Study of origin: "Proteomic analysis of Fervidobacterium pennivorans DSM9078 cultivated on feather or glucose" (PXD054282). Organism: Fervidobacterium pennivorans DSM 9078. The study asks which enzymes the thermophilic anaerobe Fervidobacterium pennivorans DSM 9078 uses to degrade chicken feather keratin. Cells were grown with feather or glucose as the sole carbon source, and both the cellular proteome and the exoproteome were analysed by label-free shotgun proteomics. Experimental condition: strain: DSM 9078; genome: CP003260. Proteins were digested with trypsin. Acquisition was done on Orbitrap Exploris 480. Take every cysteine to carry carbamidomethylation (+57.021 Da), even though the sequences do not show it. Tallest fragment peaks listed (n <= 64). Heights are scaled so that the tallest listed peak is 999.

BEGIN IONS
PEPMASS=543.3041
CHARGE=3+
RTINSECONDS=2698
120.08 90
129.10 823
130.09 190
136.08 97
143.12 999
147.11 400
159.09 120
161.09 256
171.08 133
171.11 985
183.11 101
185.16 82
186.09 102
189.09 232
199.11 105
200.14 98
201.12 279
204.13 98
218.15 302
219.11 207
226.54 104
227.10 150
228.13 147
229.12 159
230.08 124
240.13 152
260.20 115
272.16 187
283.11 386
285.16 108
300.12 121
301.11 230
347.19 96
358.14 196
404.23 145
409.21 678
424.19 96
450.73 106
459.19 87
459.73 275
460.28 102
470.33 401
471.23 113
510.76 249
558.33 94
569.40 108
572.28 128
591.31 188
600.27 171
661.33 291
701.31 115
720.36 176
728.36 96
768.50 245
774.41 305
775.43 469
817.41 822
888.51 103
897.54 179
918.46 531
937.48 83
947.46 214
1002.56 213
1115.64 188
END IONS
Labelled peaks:
m/z 147.11: y1
m/z 204.13: y2
m/z 775.43: y8
m/z 888.51: y9
m/z 1002.56: y10
m/z 1115.64: y11
m/z 558.33: y11^2+
m/z 229.12: b2
m/z 129.10: y1-H2O
m/z 130.09: y1-NH3
m/z 201.12: a2
Call: IDNAVINIGGKETVGK (confidence 90%)
PTMs: none | Molecular formula: C70H122N20O24 | Mass error: -2.2 ppm | Bonds covered: 7 of 15 | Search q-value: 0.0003 | Protein: CRISPR-associated protein, Cmr4 family (Ferpe_1534, H9UDK9) | Order not fixed by the main ion series: I1-D2, N3-V5, G9-V14